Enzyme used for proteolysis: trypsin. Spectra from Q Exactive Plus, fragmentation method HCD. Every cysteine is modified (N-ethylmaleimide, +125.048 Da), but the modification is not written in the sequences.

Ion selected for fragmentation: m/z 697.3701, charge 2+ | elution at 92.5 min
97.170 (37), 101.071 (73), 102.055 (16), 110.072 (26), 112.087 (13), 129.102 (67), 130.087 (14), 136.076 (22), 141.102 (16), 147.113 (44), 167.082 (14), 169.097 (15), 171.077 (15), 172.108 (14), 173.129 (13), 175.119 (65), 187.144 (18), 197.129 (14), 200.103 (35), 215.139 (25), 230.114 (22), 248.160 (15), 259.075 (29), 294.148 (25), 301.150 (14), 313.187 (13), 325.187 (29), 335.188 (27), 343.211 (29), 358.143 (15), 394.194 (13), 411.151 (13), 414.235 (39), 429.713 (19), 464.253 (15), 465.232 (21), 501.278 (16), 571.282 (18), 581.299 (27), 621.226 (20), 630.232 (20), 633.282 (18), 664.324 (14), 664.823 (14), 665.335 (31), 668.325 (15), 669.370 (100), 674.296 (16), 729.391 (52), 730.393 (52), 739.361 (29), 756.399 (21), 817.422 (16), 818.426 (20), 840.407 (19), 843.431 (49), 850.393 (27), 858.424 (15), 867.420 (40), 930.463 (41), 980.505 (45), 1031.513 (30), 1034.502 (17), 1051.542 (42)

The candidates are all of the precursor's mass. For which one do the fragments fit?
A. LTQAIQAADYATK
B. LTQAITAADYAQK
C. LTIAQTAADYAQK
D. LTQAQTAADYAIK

A, peptide LTQAIQAADYATK. Count of matched b and y ions: 9 for A, 6 for B, 3 for C and 5 for D.

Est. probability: 0.99
Marked peaks: 101.071 = Q immonium, 129.102 = y1-H2O, 980.505 = y9, 147.113 = y1, 1051.542 = y10, 867.420 = y8, 414.235 = b4, 325.187 = b3-H2O, 739.361 = y7, 850.393 = y8-NH3, 581.299 = y11-H2O^2, 215.139 = b2, 136.076 = Y immonium, 465.232 = y4-NH3, 187.144 = a2, 248.160 = y2, 668.325 = y6, 464.253 = y4-H2O, 130.087 = y1-NH3, 301.150 = internal TQA, 197.129 = b2-H2O, 313.187 = internal QAI